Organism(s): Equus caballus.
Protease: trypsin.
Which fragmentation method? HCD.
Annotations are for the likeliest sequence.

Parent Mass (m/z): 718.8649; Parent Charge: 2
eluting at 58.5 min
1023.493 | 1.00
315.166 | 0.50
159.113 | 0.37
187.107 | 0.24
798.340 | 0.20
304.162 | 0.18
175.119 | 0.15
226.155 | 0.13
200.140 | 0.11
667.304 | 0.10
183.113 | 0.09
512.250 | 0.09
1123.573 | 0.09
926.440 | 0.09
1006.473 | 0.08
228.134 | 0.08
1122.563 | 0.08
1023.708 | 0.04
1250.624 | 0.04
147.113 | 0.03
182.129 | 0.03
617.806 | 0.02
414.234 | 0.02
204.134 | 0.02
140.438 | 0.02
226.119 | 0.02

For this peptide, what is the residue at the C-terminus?
Arginine (R)

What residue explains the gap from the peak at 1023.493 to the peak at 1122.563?
Peak-to-peak difference 99.070; matches valine (V), residue mass 99.068.

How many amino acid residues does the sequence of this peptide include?
Residues: 12.

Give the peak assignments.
[(175.119, "y1 +R"), (304.162, "y2 +E"), (667.304, "y5 +SFE"), (798.340, "y6 +M"), (926.440, "y7 +K"), (1023.493, "y8 +P"), (512.250, "y8 2+"), (1122.563, "y9 +V"), (1250.624, "y10 +Q"), (187.107, "b2 +SV"), (315.166, "b3 +Q"), (414.234, "b4 +V"), (1006.473, "y8-NH3"), (159.113, "a2"), (200.140, "internal VQ-CO"), (226.155, "internal PK"), (228.134, "internal VQ"), (1123.573, "y9 isotope")]

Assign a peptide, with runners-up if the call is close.
SVQVPKMSFEER, 0.99

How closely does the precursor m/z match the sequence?
theoretical_mz=718.8638; error=+1.6 ppm.

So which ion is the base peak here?
The peak at m/z 1023.493 comes from y8, that is, the last 8 residues (PKMSFEER), charge 1+.